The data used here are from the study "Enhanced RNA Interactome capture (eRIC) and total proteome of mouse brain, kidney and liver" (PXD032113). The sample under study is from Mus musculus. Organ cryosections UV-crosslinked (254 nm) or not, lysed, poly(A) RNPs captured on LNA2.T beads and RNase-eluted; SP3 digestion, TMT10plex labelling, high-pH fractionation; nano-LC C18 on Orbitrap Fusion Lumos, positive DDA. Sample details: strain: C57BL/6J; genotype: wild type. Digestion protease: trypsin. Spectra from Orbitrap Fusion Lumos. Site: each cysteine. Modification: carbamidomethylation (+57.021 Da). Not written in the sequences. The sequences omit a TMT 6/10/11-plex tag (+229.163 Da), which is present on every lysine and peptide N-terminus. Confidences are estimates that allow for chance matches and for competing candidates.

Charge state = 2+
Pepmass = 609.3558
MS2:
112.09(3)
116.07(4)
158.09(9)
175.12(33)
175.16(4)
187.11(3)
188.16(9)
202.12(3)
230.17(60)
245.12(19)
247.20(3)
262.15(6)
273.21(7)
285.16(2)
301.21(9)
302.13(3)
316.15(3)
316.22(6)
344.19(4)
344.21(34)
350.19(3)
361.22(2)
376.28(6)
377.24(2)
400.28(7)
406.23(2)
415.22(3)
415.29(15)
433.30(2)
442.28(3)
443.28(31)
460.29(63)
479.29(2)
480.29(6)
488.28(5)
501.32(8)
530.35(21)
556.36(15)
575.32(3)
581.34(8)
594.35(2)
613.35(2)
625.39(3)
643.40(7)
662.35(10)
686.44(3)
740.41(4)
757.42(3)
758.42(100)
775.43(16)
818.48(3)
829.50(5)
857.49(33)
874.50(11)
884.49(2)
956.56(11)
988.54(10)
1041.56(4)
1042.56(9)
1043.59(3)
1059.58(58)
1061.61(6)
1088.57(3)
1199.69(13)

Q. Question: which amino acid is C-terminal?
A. Arginine, symbol R.

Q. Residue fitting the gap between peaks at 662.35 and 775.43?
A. The interval measures 113.08 and matches leucine or isoleucine (L/I), residue mass 113.08.

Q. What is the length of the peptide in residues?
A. Residues: 9.

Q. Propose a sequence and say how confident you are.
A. NVLSDVVSR (high, 99%)

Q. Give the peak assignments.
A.
  175.12 y1
  262.15 y2
  361.22 y3
  460.29 y4
  575.32 y5
  662.35 y6
  775.43 y7
  874.50 y8
  344.21 b1
  443.28 b2
  556.36 b3
  643.40 b4
  758.42 b5
  857.49 b6
  956.56 b7
  1043.59 b8
  158.09 y1-NH3
  245.12 y2-NH3
  344.19 y3-NH3
  442.28 y4-H2O
  757.42 y7-H2O
  625.39 b4-H2O
  740.41 b5-H2O
  316.22 a1
  415.29 a2
  829.50 a6
  187.11 int(VS)
  302.13 int(SDV)
  316.15 int(LSD)
  415.22 int(VLSD)
  112.09 imm(R-NH3)
  230.17 cleaved tag